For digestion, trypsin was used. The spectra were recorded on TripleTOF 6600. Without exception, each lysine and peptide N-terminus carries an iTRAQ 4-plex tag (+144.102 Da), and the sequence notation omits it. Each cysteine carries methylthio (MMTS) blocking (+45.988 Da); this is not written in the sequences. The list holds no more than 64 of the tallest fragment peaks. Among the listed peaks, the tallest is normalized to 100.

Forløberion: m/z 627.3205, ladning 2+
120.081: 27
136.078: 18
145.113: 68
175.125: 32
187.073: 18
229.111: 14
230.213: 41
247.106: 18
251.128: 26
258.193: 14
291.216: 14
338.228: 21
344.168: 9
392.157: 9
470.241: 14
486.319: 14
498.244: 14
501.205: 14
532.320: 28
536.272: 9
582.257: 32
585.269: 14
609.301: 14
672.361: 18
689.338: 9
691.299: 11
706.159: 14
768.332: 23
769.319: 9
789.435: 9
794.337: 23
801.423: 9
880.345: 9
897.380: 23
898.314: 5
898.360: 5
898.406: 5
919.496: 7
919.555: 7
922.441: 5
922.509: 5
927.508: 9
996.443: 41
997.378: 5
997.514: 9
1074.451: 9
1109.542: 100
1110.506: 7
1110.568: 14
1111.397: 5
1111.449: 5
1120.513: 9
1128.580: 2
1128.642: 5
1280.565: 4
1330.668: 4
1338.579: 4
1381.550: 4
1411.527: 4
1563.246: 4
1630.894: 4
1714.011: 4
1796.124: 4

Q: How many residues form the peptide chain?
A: 9 residues in total.

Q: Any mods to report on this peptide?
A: Negative.

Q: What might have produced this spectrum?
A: IVEADEFMR (confidence 0.99)

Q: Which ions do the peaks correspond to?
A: {"y1": 175.125, "y4": 582.257, "y6": 768.332, "y7": 897.380, "y8": 996.443, "b1": 258.193, "b3": 486.319, "b5": 672.361, "b6": 801.423, "y7-NH3": 880.345, "Imm-F": 120.081}

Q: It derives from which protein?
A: D-isomer specific 2-hydroxyacid dehydrogenase, NAD-binding protein (COLO4_17344, A0A1R3JD42), residues 138 to 146.

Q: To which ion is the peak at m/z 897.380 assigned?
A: For m/z 897.380, the assignment is y7: the last 7 residues (EADEFMR), charge 1+.

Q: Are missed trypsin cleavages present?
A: There are none.